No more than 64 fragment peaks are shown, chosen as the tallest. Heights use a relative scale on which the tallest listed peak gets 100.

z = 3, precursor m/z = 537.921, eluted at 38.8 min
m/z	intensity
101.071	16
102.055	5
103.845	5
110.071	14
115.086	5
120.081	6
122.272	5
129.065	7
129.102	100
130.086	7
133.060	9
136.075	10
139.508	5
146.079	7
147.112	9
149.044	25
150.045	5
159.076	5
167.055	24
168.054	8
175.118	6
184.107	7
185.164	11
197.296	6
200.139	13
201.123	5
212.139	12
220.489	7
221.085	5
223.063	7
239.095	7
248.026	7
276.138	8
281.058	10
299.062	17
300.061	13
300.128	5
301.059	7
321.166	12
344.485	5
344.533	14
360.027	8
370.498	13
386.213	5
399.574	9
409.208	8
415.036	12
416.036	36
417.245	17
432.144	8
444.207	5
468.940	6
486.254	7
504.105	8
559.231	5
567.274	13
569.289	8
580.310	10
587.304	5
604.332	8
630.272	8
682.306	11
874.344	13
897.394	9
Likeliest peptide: KDLETQSQDGTFDK (90%)
Mods: none
Molecular formula: C67H106N18O28
Explained intensity: 30%
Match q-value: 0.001
Protein: Small ribosomal subunit protein uS2 (rpsB, P0A7V2)
Observed mass: 1610.741 Da
Cleavage: one end was not made by the enzyme
Residues the ladder does not order: K1-E4, S7-Q8, G10-T11, F12-D13
Ion assignments: 101.071: immonium Q, 102.055: immonium E, 120.081: immonium F, 129.102: y1-H2O, 130.086: y1-NH3, 147.112: y1, 409.208: y3, 486.254: b4, 567.274: y5, 569.289: b5-H2O, 587.304: b5, 682.306: y6, 897.394: y8

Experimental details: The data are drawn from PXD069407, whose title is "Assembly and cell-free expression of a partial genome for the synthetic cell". A multicistronic plasmid carrying several genes relevant to a synthetic cell, forming a partial minimal genome, was expressed in the recombinant PURE cell-free system. The peptides come from proteins digested with trypsin. MS instrument: Q Exactive.